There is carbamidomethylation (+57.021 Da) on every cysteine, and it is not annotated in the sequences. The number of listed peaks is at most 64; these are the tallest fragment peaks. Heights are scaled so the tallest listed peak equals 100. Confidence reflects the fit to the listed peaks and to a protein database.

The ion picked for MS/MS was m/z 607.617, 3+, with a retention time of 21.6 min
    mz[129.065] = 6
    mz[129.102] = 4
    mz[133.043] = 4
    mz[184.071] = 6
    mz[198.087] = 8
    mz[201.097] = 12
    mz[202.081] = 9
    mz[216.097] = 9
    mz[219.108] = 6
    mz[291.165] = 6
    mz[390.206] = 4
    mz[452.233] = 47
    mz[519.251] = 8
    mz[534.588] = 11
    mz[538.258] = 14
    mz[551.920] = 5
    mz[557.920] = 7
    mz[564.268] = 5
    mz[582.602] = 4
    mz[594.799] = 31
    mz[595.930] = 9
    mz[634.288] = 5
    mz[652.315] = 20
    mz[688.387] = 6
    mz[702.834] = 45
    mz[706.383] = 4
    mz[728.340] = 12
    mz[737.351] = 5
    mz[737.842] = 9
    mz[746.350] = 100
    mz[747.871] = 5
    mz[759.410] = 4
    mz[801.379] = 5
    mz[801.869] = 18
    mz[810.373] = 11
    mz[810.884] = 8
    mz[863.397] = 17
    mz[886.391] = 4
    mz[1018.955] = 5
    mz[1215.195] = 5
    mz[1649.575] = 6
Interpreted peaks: 390.206 (y3), 519.251 (y4), 452.233 (y7^2), 538.258 (y9^2), 594.799 (y10^2), 652.315 (y11^2), 702.834 (y12^2), 746.350 (y13^2), 810.373 (y14^2), 202.081 (b3), 737.351 (y13-18^2), 737.842 (y13-17^2), 801.379 (y14-18^2), 801.869 (y14-17^2), 184.071 (b3-18), 198.087 (internal SQ-18), 216.097 (internal SQ)
Candidates, best first:
  GGSQSTDLGDLRDENTR (0.99)
Chemical formula: C70H117N25O32 | Calculated monoisotopic mass: 1819.8296 Da | Share of listed intensity explained: 69% | Bonds covered: 9 of 16 | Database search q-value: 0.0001 | Protein's organism: Caenorhabditis elegans | Precursor neutral mass: 1819.829 Da | Order not fixed by the main ion series: G1-S3, G9-D10, L11-D13, N15-R17

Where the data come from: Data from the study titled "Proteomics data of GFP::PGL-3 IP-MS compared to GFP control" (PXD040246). The sample was sourced from Caenorhabditis elegans. Recorded for this sample: material: embryos; treatment: heat stress (26 °C); extract: GFP-Trap immunoprecipitation. Digestion protease: trypsin. Instrument = Orbitrap Exploris 480; fragmentation = HCD.